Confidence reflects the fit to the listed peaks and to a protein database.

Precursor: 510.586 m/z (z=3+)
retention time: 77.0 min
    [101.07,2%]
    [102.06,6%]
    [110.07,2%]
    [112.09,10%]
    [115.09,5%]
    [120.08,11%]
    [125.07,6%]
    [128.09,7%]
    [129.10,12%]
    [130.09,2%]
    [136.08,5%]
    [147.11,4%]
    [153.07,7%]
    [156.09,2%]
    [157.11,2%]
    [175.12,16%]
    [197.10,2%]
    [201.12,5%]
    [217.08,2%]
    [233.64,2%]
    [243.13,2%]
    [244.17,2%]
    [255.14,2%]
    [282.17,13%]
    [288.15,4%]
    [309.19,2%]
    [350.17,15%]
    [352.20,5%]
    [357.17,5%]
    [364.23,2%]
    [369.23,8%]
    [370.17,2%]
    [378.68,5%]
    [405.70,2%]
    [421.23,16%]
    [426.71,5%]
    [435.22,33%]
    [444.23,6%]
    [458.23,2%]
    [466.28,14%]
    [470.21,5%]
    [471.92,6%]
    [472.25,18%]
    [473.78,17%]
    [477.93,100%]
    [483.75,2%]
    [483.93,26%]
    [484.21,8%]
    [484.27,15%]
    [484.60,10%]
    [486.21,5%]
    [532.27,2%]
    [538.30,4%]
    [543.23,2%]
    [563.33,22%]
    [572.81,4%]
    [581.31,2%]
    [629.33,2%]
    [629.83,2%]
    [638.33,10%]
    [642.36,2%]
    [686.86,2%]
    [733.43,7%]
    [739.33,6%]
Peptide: RMS[Phospho]EGRGLPPPPR
ID confidence: very high
Not ruled out: none in contention
Explained intensity: 61%
Precursor neutral mass: 1528.736 Da
Residues the ladder does not order: R1-M2, G5-R6, G7-L8
Peak identities:
- precursor-H3PO4+++, 477.93
- b8-H3PO4++, 435.22
- y5, 563.33
- y9++, 473.78
- y1, 175.12
- b6-H3PO4++, 350.17
- y4, 466.28
- y5++, 282.17
- y12-H3PO4++, 638.33
- imm(R-NH3), 112.09
- b8++, 484.21
- y3, 369.23
- y7, 733.43
- imm(E), 102.06
- b7-H3PO4++, 378.68
- b3-H3PO4, 357.17
- y3-NH3, 352.20
- b4-H3PO4, 486.21
- b2, 288.15
- y11-H3PO4++, 572.81
- y10++, 538.30
- b9-H3PO4++, 483.75
- b10-H3PO4++, 532.27
- y2-NH3, 255.14
- b5-H3PO4, 543.23
- y4++, 233.64
- y1-H2O, 157.11
- b12-H3PO4++ 13C, 629.83
- b12-H3PO4++, 629.33

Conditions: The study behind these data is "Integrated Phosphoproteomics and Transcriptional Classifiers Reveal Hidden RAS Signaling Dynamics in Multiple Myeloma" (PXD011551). The sample was sourced from Homo sapiens. Experimental condition: health: multiple myeloma; strain: AMO-1; extract: phosphopeptide enrichment (Fe3+-IMAC). For digestion, trypsin was used. Instrument used: Q Exactive Plus. Fragmentation used: HCD.